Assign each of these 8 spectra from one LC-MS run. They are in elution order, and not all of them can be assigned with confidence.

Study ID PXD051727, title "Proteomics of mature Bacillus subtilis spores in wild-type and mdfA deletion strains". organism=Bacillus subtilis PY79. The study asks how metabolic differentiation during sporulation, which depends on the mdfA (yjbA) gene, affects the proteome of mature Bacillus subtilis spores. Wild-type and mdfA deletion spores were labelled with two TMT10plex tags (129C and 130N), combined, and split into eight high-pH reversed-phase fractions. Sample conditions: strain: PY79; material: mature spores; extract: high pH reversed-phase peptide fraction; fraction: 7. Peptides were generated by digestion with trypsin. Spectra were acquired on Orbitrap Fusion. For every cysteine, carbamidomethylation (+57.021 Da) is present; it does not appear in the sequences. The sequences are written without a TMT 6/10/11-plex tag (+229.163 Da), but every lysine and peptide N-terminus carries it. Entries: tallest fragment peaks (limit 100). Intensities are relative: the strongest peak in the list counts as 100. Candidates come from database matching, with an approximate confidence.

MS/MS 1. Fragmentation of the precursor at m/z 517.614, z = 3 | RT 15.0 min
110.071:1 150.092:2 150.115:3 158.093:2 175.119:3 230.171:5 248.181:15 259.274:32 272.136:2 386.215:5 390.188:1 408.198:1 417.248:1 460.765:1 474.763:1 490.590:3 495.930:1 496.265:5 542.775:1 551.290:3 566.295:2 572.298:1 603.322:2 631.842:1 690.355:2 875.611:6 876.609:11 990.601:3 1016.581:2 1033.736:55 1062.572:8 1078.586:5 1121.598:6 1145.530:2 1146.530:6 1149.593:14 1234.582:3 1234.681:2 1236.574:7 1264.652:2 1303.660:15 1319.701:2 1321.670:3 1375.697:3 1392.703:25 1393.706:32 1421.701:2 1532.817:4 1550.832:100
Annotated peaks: no ion series assigned
Proposed sequence: unknown

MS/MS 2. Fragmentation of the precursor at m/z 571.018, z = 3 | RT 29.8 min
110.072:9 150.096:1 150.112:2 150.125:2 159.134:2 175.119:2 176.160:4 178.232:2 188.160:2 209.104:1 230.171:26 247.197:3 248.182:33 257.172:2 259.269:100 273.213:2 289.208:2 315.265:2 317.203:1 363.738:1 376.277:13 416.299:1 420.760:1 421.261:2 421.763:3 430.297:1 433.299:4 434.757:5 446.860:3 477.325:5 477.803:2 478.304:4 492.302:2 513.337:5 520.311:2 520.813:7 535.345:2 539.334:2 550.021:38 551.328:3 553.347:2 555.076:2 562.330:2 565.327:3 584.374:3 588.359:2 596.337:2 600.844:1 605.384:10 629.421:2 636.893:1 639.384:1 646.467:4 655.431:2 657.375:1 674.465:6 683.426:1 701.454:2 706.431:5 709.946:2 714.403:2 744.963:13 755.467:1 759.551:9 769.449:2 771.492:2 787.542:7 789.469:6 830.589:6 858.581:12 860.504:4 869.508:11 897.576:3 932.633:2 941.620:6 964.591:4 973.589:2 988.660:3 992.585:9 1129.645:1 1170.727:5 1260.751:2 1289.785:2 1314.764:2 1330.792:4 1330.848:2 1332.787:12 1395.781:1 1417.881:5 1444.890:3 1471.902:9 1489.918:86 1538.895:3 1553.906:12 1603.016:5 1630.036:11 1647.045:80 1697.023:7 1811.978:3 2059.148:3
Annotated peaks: {"230.17": "intact tag", "376.28": "y(1)", "858.58": "b(4)", "605.38": "y(3)", "759.55": "a(3)", "787.54": "b(3)", "789.47": "y(5)-CH4SO", "941.62": "b(5)-CH4SO", "830.59": "a(4)", "674.47": "b(2)", "706.43": "y(4)", "477.33": "y(2)", "1170.73": "b(7)-CH4SO", "646.47": "a(2)", "860.50": "y(6)-CH4SO", "588.36": "y(3)-NH3", "1330.85": "y(8)-CH4SO", "289.21": "a(1)", "973.59": "y(7)-CH4SO", "317.20": "b(1)"}
Proposed sequence: SKLAM(+15.99)TQTK, probability 0.90
Molecular formula: C66[13C]12H138N15[15N]3O21S; Calculated monoisotopic mass: 1710.0318 Da; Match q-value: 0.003

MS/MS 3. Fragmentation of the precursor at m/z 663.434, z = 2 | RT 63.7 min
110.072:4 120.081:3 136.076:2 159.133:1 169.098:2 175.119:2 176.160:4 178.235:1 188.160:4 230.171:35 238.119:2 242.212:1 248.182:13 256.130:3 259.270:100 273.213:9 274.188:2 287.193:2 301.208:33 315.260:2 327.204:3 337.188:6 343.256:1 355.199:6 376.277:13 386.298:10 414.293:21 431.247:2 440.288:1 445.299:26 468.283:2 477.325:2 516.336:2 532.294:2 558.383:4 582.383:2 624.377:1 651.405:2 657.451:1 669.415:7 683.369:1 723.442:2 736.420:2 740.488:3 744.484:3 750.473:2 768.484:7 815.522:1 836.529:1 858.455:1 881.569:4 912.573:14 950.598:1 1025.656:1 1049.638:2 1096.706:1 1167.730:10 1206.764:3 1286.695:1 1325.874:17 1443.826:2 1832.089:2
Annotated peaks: no ion series assigned
Proposed sequence: none found

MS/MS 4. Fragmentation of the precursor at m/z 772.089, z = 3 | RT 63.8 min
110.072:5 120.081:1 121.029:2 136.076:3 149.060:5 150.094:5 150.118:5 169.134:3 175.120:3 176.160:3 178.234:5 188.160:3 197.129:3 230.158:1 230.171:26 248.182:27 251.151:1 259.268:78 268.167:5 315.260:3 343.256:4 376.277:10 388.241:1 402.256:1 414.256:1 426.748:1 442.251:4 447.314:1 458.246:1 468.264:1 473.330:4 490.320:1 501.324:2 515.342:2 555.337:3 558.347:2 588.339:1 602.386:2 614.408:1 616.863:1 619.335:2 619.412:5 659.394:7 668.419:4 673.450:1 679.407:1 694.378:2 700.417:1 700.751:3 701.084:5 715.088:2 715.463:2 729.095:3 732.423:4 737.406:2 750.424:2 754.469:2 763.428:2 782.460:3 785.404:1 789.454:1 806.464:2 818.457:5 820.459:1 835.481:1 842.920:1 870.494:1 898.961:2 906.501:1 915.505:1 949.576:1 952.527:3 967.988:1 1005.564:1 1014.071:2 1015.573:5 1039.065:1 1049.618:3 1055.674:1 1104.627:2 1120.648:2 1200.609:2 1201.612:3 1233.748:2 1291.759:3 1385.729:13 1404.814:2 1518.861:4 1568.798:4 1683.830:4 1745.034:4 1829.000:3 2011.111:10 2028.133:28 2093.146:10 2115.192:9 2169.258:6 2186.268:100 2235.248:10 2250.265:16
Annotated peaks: no ion series assigned
Proposed sequence: unassigned

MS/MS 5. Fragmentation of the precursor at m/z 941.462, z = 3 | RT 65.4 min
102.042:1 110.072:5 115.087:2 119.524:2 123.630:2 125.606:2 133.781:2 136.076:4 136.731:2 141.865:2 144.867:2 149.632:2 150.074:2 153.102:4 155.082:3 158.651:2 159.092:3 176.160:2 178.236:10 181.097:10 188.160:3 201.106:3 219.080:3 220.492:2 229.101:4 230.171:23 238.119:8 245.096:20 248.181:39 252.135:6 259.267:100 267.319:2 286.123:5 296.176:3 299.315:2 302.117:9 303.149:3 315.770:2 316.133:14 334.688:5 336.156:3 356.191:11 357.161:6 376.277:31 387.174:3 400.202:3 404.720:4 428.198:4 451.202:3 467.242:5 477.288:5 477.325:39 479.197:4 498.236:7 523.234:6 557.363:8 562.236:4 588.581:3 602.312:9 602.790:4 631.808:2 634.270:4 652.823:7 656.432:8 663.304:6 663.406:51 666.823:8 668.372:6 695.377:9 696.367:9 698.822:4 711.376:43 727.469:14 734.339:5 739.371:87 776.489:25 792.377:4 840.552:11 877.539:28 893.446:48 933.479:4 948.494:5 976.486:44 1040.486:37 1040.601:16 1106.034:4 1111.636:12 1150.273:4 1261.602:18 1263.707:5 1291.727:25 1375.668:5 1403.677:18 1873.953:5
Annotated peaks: no ion series assigned
Proposed sequence: unassigned

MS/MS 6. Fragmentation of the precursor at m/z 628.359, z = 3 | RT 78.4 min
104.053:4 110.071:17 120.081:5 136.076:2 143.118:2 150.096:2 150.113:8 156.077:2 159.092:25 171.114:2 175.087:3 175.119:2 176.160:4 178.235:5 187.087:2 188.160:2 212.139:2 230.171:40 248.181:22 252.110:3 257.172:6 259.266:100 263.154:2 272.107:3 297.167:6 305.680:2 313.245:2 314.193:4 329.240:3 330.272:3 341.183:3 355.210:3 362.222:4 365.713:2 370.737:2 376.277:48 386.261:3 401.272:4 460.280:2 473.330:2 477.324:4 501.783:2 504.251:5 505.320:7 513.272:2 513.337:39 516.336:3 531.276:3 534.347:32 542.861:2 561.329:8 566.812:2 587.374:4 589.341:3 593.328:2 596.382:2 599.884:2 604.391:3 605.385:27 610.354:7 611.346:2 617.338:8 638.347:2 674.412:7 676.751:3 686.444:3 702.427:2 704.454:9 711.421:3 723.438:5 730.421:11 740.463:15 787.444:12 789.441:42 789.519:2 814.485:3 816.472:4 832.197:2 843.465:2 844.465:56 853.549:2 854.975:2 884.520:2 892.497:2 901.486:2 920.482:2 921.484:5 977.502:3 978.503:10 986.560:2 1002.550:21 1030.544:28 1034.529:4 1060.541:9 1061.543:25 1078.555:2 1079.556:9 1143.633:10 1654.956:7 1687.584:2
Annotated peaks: no ion series assigned
Proposed sequence: no confident match
A peptide near this m/z would explain some peaks: VMTLDMGTVVAGTK (3+), giving y(1) 376.28, b(2) 460.28, y(2) 477.32, y(3) 534.35, b(3) 561.33, y(4) 605.39, b(4) 674.41, y(5) 704.45, b(5) 789.44, b(6) 920.48, b(7) 977.50

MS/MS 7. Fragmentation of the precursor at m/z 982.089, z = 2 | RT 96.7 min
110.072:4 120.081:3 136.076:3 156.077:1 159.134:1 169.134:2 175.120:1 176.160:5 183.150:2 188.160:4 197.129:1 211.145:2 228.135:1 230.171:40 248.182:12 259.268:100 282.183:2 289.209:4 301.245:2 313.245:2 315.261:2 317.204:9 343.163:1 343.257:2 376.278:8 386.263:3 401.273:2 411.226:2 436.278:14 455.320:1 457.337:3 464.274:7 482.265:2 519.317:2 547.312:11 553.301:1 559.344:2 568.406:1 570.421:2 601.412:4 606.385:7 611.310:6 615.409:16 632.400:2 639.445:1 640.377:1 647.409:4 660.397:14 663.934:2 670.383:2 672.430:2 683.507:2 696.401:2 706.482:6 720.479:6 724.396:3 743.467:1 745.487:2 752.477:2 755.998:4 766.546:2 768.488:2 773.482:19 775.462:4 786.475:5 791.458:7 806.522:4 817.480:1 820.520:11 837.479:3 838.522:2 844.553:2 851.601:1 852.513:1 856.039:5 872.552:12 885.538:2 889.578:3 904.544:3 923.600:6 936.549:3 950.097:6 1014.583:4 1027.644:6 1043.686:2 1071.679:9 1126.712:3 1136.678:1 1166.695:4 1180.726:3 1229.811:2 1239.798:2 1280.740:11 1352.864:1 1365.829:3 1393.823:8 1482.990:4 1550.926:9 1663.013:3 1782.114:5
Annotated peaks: {"230.17": "intact tag", "773.48": "b(5)-CH4SO", "436.28": "a(2)", "660.40": "b(4)-CH4SO", "872.55": "b(6)-CH4SO", "547.31": "b(3)-CH4SO", "317.20": "b(1)", "464.27": "b(2)", "1027.64": "y(8)", "950.10": "p-CH4SO++", "611.31": "b(3)", "1782.11": "b(13)-CH4SO", "289.21": "a(1)", "647.41": "b(7)++", "837.48": "b(5)", "120.08": "immonium F", "936.55": "b(6)", "724.40": "b(4)", "1126.71": "y(9)", "696.40": "a(4)", "670.38": "y(7)", "752.48": "b(9)++", "1239.80": "y(10)", "1229.81": "b(7)-CH4SO", "852.51": "b(11)++", "743.47": "b(9)-H2O++"}
Proposed sequence: SFM(+15.99)ILVKPLAEAAV, probability 0.90
Molecular formula: C86[13C]8H157N17[15N]2O23S; Calculated monoisotopic mass: 1962.1630 Da; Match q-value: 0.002

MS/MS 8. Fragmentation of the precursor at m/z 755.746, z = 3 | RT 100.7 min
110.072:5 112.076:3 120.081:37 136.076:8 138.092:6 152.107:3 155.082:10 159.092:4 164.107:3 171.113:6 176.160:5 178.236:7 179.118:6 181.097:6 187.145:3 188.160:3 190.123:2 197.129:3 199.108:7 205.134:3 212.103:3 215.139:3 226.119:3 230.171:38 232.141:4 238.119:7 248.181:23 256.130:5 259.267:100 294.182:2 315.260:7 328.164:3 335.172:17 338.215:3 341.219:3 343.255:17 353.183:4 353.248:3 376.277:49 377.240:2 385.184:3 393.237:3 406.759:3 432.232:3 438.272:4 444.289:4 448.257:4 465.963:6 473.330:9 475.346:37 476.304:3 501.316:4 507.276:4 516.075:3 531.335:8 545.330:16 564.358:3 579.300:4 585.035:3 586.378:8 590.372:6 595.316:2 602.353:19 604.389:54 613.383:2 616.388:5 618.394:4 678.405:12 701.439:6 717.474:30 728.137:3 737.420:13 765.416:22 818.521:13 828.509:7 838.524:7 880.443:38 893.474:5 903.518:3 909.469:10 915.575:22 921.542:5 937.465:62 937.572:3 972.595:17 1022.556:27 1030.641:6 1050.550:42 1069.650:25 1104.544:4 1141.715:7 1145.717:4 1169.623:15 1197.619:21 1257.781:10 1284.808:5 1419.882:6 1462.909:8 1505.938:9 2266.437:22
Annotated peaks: {"604.39": "y(3)", "376.28": "y(1)", "230.17": "intact tag", "120.08": "immonium F", "475.35": "y(2)", "717.47": "y(4)", "1069.65": "y(8)", "915.58": "y(6)", "343.26": "b(1)", "972.60": "y(7)", "818.52": "y(5)", "586.38": "y(3)-H2O", "136.08": "immonium Y", "238.12": "int. GPT-H2O", "315.26": "a(1)", "256.13": "int. GPT", "353.18": "int. PGPT", "159.09": "immonium W", "294.18": "y(3)-NH3++"}
Proposed sequence: LWGYNGEFPGPTIEVK, probability 0.98
Molecular formula: C102[13C]8H163N21[15N]2O28; Calculated monoisotopic mass: 2264.2247 Da; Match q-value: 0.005